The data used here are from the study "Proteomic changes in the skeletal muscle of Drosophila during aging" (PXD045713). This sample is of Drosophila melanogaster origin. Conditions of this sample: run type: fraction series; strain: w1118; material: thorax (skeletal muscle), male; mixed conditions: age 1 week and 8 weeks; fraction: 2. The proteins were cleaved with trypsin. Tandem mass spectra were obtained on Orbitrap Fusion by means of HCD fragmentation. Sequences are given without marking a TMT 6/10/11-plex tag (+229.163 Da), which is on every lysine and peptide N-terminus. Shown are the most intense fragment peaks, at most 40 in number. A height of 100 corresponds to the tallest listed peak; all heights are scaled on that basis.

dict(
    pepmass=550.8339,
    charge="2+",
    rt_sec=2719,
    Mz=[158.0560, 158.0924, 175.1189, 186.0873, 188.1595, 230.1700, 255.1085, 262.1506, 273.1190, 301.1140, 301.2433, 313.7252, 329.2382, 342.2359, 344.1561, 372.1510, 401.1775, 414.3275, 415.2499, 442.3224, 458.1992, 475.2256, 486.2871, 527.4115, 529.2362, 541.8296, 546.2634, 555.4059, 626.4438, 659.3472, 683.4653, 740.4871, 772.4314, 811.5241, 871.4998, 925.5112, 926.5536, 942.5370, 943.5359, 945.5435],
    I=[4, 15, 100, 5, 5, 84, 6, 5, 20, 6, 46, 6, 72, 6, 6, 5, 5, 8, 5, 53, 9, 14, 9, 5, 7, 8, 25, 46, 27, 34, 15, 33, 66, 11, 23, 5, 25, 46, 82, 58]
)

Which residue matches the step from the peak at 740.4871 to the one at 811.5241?
Measured gap 71.0370 versus residue mass 71.0371: a match to alanine (A).

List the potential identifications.
VILAGGADR
ID confidence: 99%
Next best: none in contention

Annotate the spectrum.
- y1-NH3, 158.0924
- y1, 175.1189
- int(AGG), 186.0873
- tag ion, 230.1700
- y2-NH3, 273.1190
- int(GGAD), 301.1140
- a1, 301.2433
- b1, 329.2382
- y3-NH3, 344.1561
- y4-NH3, 401.1775
- a2, 414.3275
- b2, 442.3224
- y5-NH3, 458.1992
- y5, 475.2256
- a3, 527.4115
- y6-NH3, 529.2362
- p-H2O++, 541.8296
- y6, 546.2634
- b3, 555.4059
- b4, 626.4438
- y7, 659.3472
- b5, 683.4653
- b6, 740.4871
- y8, 772.4314
- b7, 811.5241
- b8, 926.5536

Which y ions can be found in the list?
y1, y5, y6, y7 and y8.

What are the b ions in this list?
b1, b2, b3, b4, b5, b6, b7 and b8.

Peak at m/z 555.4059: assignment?
m/z 555.4059 corresponds to b3, i.e. the first 3 residues (VIL), charge 1+.

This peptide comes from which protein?
LD44914p (Dmel\CG1635, Q95TK5), residues 247 to 255.